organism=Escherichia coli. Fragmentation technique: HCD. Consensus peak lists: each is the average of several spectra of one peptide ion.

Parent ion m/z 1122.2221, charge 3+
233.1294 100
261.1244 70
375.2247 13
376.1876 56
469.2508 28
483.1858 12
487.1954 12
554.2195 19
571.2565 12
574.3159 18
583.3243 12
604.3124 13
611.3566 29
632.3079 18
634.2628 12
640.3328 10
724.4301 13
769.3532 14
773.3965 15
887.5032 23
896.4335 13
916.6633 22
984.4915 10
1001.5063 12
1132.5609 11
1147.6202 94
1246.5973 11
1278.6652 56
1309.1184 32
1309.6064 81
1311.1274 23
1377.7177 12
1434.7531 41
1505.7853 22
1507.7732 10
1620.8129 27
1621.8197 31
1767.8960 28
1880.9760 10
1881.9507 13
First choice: GVNDNAQTLAN[Deamidated]LSNALFDAGVMPYYLHVLDK
Confidence: 0.40
Could also be: GVNDNAQTLANLSN[Deamidated]ALFDAGVMPYYLHVLDK 0.35; GVNDN[Deamidated]AQTLANLSNALFDAGVMPYYLHVLDK 0.05
Localization is not certain.
Assignments (top candidate):
mz,ion
375.22,y3 +LDK
611.36,y5 +HV
724.43,y6 +L
887.50,y7 +Y
1147.62,y9 +PY
574.32,y9++
1278.67,y10 +M
1377.72,y11 +V
1434.75,y12 +G
1505.79,y13 +A
1620.81,y14 +D
1767.90,y15 +F
1880.98,y16 +L
571.26,b6
984.49,b10
483.19,b5-NH3
554.22,b6-NH3
896.43,b9-NH3
233.13,internal PY-CO
261.12,internal PY
376.19,internal LFD
773.40,internal PYYLHV
1621.82,y14 isotope
1881.95,y16 isotope